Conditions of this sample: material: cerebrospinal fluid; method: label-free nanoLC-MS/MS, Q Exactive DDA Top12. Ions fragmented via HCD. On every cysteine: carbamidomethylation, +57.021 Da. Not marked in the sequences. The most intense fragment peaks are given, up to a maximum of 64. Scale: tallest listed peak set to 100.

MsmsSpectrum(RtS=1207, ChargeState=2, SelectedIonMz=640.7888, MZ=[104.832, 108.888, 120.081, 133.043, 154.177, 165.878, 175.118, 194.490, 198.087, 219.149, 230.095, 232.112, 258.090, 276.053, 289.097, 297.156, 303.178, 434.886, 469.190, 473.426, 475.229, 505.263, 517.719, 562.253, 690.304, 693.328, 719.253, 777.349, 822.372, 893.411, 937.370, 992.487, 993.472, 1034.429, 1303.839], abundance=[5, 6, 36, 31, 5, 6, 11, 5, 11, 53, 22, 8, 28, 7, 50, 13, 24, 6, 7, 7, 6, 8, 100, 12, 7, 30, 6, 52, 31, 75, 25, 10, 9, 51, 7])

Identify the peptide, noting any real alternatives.
FVPCSQSGDAGR [almost certain]

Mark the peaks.
- imm F, 120.08
- imm C(cam), 133.04
- y(1), 175.12
- a(2), 219.15
- internal PC-CO, 230.10
- internal PC, 258.09
- y(3), 303.18
- y(9)^2, 469.19
- y(5), 475.23
- y(10)^2, 517.72
- y(6), 562.25
- y(7), 690.30
- y(8), 777.35
- y(9), 937.37
- y(10), 1034.43